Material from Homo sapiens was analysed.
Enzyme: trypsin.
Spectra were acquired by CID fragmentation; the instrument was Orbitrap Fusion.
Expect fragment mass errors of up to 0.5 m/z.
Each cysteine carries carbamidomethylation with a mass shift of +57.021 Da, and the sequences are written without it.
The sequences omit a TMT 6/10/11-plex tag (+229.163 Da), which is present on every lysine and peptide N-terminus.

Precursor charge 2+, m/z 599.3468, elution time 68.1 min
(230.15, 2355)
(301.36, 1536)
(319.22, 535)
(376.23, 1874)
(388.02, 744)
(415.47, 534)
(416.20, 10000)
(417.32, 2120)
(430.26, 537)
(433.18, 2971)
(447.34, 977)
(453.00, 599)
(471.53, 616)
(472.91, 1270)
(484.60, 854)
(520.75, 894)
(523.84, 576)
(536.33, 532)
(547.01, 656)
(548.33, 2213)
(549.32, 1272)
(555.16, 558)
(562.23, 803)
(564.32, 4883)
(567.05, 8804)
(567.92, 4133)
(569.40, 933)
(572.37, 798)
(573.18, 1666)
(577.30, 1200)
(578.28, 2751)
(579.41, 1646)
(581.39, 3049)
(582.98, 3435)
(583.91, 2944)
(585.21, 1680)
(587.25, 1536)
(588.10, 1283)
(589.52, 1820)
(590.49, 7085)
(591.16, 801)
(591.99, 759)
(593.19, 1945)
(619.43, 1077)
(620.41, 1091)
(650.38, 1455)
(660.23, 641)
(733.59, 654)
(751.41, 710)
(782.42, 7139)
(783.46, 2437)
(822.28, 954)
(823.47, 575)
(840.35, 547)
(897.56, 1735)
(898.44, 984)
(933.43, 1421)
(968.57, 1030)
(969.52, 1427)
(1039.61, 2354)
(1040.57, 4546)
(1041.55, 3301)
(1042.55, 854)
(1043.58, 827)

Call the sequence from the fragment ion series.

Charge 2+ and m/z 599.3468 put the neutral mass of the precursor at 1196.679 Da.

y fragments, read from the C-terminus, starting with one water and one proton (19.018):
y1 376.23: +357.21 = K(+229.16)
y2 447.34: +71.11 = A
y3 548.33: +100.99 = T
y4 619.43: +71.10 = A
y5 782.42: +162.99 = Y
y6 897.56: +115.14 = D
Remaining mass between the last y ion and MH+: 300.13 = A with the terminal +229.16

Reading the b ions from the N-terminus, with a proton (1.007) as the start:
b? 416.20: +415.19 = maybe W, or A + D, or E + G, or S + V, after taking off the terminal +229.16; order not shown
b? 650.38: +234.18 = maybe A + Y, or F + S, or H + P, or M(+15.99) + S; order not shown
b? 751.41: +101.03 = T
b? 822.28: +70.87 = A
Step from the last b ion to MH+ less water: 357.40 = K(+229.16)

Peptide matched to the spectrum: ADYATAK, computed mass 1196.681 Da.

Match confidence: confident
Explained peaks: 301.36 y(4)-H2O^2+ or b(1) | 376.23 y(1) | 416.20 b(2) | 417.32 b(2) 13C | 430.26 y(2)-NH3 | 447.34 y(2) | 548.33 y(3) | 590.49 p-H2O^2+ | 619.43 y(4) | 650.38 b(4) | 751.41 b(5) | 782.42 y(5) | 783.46 y(5) 13C | 822.28 b(6) | 823.47 b(6) 13C | 897.56 y(6) | 898.44 y(6) 13C